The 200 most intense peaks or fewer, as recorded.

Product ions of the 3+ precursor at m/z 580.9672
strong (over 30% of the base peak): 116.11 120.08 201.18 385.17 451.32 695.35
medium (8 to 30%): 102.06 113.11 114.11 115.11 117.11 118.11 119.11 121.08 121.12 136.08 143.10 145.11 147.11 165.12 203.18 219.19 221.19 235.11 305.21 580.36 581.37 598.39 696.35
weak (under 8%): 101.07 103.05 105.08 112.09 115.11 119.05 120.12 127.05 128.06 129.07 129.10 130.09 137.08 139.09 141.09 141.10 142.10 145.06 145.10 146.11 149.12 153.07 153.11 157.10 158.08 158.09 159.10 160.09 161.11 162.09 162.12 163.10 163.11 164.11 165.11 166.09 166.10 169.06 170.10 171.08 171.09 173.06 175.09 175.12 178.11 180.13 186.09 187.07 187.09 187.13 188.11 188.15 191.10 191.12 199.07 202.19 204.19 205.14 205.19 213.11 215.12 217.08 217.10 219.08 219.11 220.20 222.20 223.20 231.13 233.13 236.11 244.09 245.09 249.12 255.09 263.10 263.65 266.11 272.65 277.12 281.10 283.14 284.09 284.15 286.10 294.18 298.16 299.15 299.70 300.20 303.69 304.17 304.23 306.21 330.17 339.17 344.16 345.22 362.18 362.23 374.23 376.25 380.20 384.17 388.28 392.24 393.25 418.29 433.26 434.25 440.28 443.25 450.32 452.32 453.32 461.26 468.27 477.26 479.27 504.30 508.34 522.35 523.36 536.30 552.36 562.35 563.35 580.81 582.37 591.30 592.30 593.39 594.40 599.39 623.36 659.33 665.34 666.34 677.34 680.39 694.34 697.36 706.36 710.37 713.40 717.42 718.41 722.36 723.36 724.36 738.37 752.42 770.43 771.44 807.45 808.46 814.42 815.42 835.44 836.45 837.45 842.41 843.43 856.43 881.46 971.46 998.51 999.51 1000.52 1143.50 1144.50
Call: [+304.2054]-SSTDFEGDFK[+304.2054]
How sure: 99%
Close rivals: none close
PTMs: an iTRAQ 8-plex tag on the N-terminus and an iTRAQ 8-plex tag on K10; Formula: C63[13C]14H117N17[15N]2O26; Theoretical neutral mass: 1739.8828 Da; Mass error: -1.7 ppm; Intensity explained: 39%; Bond coverage: 8 of 9; Species: Microcystis aeruginosa; Measured neutral mass: 1739.880 Da; Specificity: one end was not made by the enzyme; Order not shown by the fragments: T3-D4
Assignments:
immonium E 102.06
reporter 113.11
reporter 114.11
reporter 115.11
reporter 115.11
reporter 116.11
reporter 117.11
reporter 118.11
reporter 119.11
reporter 120.12
reporter 121.12
y2++ 299.70
y2++ isotope 300.20
intact tag 305.21
intact tag isotope 306.21
b1 392.24
b1 isotope 393.25
y1 451.32
y1 isotope 452.32
y1 2nd isotope 453.32
b2-H2O 461.26
b2 479.27
y2 598.39
y2 isotope 599.39
b4-H2O 677.34
b4 695.35
b4 isotope 696.35
b4 2nd isotope 697.36
y3 713.40
y4-H2O 752.42
y4 770.43
y4 isotope 771.44
a5 814.42
a5 isotope 815.42
b5 842.41
y5-H2O 881.46
b6 971.46
b8 1143.50
b8 isotope 1144.50

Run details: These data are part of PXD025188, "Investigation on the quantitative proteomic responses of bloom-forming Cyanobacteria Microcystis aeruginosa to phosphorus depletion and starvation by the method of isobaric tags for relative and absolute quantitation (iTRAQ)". This sample is of Microcystis aeruginosa origin. For digestion, trypsin was used. Instrument and fragmentation method: Q Exactive HF, HCD.